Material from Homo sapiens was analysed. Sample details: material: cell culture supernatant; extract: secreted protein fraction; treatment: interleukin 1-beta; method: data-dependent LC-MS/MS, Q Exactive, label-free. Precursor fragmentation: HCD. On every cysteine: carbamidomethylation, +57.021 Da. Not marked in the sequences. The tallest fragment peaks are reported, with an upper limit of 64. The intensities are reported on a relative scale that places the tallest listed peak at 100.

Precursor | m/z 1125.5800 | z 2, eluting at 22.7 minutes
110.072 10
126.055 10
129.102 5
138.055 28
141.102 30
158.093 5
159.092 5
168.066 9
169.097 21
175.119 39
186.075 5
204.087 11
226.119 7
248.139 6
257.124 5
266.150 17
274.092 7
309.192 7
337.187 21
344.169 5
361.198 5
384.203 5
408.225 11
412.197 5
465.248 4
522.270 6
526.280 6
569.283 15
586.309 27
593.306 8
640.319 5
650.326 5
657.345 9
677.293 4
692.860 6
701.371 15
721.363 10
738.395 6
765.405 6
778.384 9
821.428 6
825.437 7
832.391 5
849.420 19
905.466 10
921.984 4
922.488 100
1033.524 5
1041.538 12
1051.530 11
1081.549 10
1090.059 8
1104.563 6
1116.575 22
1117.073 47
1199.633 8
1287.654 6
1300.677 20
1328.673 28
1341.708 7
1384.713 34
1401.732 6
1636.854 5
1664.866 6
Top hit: APPAAGQQQPPREPPAAPGAWR - confident
Modifications: none; Mass error: +0.0 ppm; Backbone bonds with an ion: 16 of 21; Protein match: Protein-lysine 6-oxidase (LOX, P28300); Protein positions: 22-43
Annotated peaks:
a2	141.102
y1-17	158.093
W immonium	159.092
b2	169.097
y1	175.119
internal QP	226.119
b3-18	248.139
internal QQ	257.124
b3	266.150
a4	309.192
b4	337.187
y2-17	344.169
y2	361.198
b5	408.225
internal PGAW	412.197
b6	465.248
internal PPAAGQ	522.270
y5-17	569.283
y5	586.309
b7	593.306
y6-17	640.319
y6	657.345
y13-17(2+)	692.860
y13(2+)	701.371
b8	721.363
y14(2+)	765.405
a9	821.428
y8	825.437
b9-17	832.391
b9	849.420
y9-17	905.466
y17(2+)	921.984
y9	922.488
y10-18	1033.524
y20(2+)	1041.538
y10	1051.530
y21-17(2+)	1081.549
y21(2+)	1090.059
prec-18(2+)	1116.575
prec-17(2+)	1117.073
b12	1199.633
y12-17	1287.654
a13	1300.677
b13	1328.673
y13-17	1384.713
y13	1401.732
a17	1636.854
b17	1664.866